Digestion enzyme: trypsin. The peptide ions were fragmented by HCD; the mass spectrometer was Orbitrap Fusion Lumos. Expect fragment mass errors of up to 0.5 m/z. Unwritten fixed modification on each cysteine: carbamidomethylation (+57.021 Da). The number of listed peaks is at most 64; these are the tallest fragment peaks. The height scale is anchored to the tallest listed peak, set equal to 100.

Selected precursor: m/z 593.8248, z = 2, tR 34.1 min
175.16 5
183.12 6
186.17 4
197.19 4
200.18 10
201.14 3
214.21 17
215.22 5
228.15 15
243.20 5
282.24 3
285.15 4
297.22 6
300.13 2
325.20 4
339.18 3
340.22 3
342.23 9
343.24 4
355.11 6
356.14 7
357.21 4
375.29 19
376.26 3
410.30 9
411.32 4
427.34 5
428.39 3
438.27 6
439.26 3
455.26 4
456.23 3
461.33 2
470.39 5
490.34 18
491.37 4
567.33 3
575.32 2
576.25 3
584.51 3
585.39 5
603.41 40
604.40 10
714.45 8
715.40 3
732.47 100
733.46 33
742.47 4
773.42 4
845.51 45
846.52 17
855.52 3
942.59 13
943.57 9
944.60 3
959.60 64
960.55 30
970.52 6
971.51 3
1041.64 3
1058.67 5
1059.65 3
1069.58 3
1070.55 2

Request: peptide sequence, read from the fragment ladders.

Precursor: m/z 593.8248; charge: 2+; neutral mass: 1185.635 Da.

The y ions, taken from the C-terminus, build up from water plus a proton (19.018):
y1 175.16: +156.14 = R
y3 375.29: +200.13 = a gap, perhaps A + E, or L/I + S, or T + V
y4 490.34: +115.05 = D
y5 603.41: +113.07 = L/I
y6 732.47: +129.06 = E
y7 845.51: +113.04 = L/I
y8 959.60: +114.09 = N
y9 1058.67: +99.07 = V
From the last y ion up to MH+: 127.97 = a gap, perhaps K/Q, or A + G

b ladder (N-terminus first), start = proton (1.007):
b? 228.15: +227.14 = a gap, perhaps A + R, or K/Q + V, or L/I + N
b? 342.23: +114.08 = N
b? 455.26: +113.03 = L/I

Combined: {127.97}VNLELD{200.13}R. These steps give only the mass of each gap. L = Leu or Ile.

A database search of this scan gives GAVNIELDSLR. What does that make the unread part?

GA weighs 128.059, for the gap of 127.97.
SL weighs 200.116, for the gap of 200.13.
The whole peptide comes to 1185.635 Da, against 1185.635 measured.

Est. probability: 99%
Interpreted peaks:
732.47  y_6
959.60  y_8
845.51  y_7
603.41  y_5
733.46  y_6 isotope
960.55  y_8 isotope
375.29  y_3
490.34  y_4
846.52  y_7 isotope
228.15  b_3
942.59  y_8-NH3
604.40  y_5 isotope
200.18  a_3
943.57  y_8-NH3 isotope
342.23  b_4
714.45  y_6-H2O
438.27  b_5-NH3
175.16  y_1
1058.67  y_9
427.34  a_5
455.26  b_5
325.20  b_4-NH3
491.37  y_4 isotope
376.26  y_3 isotope
1041.64  y_9-NH3
567.33  b_6-NH3
1059.65  y_9 isotope